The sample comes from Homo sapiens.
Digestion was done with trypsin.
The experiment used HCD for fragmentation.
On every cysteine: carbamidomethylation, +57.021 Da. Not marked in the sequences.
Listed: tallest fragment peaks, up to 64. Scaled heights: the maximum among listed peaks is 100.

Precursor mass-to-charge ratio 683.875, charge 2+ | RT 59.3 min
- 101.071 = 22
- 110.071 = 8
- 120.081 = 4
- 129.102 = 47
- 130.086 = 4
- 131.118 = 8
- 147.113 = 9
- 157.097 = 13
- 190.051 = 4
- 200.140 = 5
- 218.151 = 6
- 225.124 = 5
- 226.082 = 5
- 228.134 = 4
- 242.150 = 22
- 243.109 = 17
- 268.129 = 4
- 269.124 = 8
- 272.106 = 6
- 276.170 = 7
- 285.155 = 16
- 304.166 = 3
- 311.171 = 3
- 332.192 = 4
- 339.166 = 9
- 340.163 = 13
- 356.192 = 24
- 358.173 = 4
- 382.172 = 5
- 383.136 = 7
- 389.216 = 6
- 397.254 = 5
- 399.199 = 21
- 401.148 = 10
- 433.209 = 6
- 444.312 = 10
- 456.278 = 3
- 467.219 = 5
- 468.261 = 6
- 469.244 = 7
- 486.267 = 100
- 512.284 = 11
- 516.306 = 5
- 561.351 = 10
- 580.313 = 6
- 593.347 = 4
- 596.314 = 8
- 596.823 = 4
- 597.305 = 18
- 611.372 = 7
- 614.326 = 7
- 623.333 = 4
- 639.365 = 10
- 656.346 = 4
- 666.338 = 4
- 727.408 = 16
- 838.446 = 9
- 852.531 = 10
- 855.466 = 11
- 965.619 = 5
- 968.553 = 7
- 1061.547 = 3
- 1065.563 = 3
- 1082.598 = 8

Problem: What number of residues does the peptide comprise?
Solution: 12 amino acid residues.

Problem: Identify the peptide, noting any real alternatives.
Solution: (+43.01)-LQNLQLQPGNAK
Probability correct: 99%
Alternative assignments: none close

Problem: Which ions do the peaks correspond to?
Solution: y5 at 486.267 | a1 at 129.102 | internal QNL at 356.192 | internal LQ at 242.150 | Q immonium at 101.071 | b3 at 399.199 | y6-17 at 597.305 | internal QN at 243.109 | y7 at 727.408 | b2 at 285.155 | b1 at 157.097 | internal PGNA at 340.163 | y8 at 855.466 | b4 at 512.284 | y8-17 at 838.446 | y1 at 147.113 | internal PGN at 269.124 | y10 at 1082.598 | y9 at 968.553 | y5-17 at 469.244 | y6 at 614.326 | y4 at 389.216 | y2 at 218.151 | b3-17 at 382.172 | y2-18 at 200.140 | y3 at 332.192 | b2-17 at 268.129 | y1-17 at 130.086 | internal NL at 228.134 | y10-17 at 1065.563

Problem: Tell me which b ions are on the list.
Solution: b1, b2, b3 and b4.

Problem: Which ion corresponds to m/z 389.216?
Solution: m/z 389.216 is identified as y4, representing the last 4 residues (GNAK), charge 1+.

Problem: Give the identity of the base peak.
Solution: Assignment for m/z 486.267: y5, i.e. the last 5 residues (PGNAK), charge 1+.